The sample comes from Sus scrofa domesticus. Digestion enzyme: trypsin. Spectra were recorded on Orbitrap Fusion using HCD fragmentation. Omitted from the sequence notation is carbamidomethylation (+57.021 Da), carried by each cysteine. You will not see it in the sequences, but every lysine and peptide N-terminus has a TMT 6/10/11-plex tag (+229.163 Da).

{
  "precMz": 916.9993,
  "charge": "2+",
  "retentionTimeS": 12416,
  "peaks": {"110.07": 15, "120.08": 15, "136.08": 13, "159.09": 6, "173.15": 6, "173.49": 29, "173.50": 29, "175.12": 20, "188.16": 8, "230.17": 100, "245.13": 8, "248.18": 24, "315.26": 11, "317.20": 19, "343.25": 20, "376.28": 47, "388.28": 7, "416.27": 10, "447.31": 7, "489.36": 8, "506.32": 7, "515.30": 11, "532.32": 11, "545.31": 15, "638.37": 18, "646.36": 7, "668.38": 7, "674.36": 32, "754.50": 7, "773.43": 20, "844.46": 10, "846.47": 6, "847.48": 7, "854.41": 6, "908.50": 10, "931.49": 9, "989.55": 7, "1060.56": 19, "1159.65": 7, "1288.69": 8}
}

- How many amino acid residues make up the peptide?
  It has 14 residues.

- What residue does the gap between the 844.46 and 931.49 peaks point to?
  The difference is 87.03, which corresponds to serine (S), residue mass 87.03.

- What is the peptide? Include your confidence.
  SVEEVASEIQPFLR, 0.99

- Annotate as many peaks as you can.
  F immonium	120.08
y1+	175.12
tag ion	230.17
b1+	317.20
a2+	388.28
b2+	416.27
y4-NH3+	515.30
y4+	532.32
b3+	545.31
a4+	646.36
b4+	674.36
b5+	773.43
b6+	844.46
prec-NH3++	908.50
b7+	931.49
y8+	989.55
y10+	1159.65
y11+	1288.69

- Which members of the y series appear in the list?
  y1, y4, y8, y10 and y11.

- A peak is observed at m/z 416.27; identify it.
  m/z 416.27 is identified as b2+, representing the first 2 residues (SV), charge 1+.